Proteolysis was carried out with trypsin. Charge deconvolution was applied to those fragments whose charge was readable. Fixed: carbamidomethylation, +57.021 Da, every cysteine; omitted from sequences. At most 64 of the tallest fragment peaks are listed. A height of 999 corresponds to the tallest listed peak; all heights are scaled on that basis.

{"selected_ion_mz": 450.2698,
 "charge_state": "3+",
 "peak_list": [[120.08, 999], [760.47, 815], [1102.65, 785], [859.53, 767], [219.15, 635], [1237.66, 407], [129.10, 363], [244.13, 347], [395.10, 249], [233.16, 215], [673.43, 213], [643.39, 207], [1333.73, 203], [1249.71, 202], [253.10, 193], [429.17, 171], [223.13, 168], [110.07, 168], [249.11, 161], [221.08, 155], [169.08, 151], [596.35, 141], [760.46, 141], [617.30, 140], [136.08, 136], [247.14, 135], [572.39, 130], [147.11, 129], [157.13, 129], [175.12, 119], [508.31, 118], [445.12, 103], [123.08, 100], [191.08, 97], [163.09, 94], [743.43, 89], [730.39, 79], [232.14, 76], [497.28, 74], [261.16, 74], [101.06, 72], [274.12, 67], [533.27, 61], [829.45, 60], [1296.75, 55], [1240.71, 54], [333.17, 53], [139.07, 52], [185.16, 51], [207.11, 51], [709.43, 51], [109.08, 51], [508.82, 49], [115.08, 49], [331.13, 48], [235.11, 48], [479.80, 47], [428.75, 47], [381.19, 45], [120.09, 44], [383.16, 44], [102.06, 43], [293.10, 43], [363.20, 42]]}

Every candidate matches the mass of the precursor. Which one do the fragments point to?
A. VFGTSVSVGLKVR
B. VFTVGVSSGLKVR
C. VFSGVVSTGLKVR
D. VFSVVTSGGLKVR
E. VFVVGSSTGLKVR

The answer is C. In terms of matched b and y ions, the counts are 5 for A, 5 for B, 10 for C, 6 for D and 7 for E.

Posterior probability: 0.99
Assignments: 175.12 is y1, 572.39 is y5, 673.43 is y6, 760.47 is y7, 859.53 is y8, 479.80 is y9^2+, 508.31 is y10^2+, 1102.65 is y11, 1249.71 is y12, 247.14 is b2, 743.43 is y7-NH3, 219.15 is a2, 207.11 is internal FS-CO, 235.11 is internal FS, 244.13 is internal SGV, 120.08 is Imm-F